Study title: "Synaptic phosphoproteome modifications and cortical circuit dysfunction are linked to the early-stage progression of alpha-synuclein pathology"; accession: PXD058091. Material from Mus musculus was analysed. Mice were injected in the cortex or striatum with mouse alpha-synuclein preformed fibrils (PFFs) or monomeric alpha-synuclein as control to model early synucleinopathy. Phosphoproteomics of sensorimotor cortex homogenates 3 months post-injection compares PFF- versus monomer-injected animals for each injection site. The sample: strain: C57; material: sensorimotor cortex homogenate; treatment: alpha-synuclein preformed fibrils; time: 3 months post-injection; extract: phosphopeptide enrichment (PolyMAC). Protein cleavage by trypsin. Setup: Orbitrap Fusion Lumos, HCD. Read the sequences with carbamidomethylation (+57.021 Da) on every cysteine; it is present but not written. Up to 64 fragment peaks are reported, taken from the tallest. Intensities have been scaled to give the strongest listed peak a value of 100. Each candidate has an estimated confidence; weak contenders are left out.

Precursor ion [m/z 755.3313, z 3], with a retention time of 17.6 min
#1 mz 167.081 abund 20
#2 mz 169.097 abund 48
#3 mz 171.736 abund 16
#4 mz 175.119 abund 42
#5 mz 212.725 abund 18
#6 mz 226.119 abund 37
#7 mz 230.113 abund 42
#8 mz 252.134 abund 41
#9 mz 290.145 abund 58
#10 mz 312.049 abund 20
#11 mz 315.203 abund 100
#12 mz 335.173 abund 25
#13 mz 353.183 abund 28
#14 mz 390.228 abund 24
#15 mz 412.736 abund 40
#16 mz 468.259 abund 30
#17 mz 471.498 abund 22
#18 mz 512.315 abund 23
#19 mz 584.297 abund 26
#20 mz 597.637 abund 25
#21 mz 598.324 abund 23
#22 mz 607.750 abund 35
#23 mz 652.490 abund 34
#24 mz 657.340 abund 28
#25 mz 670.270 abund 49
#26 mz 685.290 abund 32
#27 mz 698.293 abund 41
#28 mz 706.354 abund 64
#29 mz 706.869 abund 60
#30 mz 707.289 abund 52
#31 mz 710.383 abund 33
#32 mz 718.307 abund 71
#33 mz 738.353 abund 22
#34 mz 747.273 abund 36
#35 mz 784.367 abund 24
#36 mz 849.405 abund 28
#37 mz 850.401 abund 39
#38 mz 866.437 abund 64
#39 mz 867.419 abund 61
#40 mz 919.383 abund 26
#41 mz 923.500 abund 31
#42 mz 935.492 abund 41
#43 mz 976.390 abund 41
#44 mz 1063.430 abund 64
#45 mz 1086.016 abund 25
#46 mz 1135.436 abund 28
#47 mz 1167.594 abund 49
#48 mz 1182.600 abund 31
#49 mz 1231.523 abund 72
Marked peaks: 175.119 y1 | 290.145 y2 | 718.307 y6 | 919.383 y8 | 976.390 y9 | 1063.430 y10 | 1231.523 y12 | 512.315 b6 | 607.750 y12-NH3²⁺ | 710.383 b8-H3PO4 | 935.492 b10-H3PO4 | 468.259 b10-H3PO4²⁺
Candidates, best first:
  KLAAGAES(ph)PQPASGNSPSEDDR 90%
Modifications: phosphorylation on S8
Precursor error: -1.5 ppm
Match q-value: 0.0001
Protein: Protein kinase C epsilon type (Prkce, P16054)
Protein positions: 322-343
Taxon: Mus musculus
Measured neutral mass: 2262.972 Da